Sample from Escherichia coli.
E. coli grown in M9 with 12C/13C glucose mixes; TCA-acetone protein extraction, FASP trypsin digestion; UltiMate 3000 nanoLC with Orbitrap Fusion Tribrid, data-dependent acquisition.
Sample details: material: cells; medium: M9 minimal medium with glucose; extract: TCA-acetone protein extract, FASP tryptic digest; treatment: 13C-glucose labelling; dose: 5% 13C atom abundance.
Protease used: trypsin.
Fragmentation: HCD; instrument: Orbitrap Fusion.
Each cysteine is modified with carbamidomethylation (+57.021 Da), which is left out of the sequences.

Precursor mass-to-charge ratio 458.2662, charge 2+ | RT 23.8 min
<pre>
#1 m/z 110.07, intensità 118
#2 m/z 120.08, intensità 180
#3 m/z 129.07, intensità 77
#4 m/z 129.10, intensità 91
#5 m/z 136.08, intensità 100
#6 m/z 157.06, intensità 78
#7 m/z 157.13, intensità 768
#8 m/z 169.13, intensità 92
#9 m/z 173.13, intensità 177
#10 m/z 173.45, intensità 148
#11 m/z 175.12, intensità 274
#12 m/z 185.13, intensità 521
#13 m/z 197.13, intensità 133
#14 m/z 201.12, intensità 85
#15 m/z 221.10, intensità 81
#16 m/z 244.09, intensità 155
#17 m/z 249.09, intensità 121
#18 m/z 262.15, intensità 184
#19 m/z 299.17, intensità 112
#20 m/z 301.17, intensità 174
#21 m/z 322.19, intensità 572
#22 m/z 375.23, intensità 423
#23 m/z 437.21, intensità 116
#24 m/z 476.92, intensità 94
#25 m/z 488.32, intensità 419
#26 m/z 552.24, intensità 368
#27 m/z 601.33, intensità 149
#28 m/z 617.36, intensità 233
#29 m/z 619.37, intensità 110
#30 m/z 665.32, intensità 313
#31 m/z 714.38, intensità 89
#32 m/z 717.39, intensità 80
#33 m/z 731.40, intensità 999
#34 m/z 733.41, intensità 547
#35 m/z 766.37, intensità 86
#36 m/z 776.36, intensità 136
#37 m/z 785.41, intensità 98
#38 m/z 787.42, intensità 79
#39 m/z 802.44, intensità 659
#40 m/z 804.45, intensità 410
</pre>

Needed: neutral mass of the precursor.
First m/z − 1.00728, then × 2: 914.518 Da.

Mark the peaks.
mz,ion
175.12,y1 +R
262.15,y2 +S
375.23,y3 +L
488.32,y4 +L
617.36,y5 +E
731.40,y6 +N
802.44,y7 +A
185.13,b2 +IA
299.17,b3 +N
714.38,y6-NH3
785.41,y7-NH3
157.13,a2
173.13,internal LS-CO
201.12,internal LS
244.09,internal NE

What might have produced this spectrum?
- IANELLSR, probability 0.99

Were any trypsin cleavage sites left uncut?
It has none.

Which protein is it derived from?
Cyclopropane-fatty-acyl-phospholipid synthase (cfa, P0A9H7), residues 19 to 26.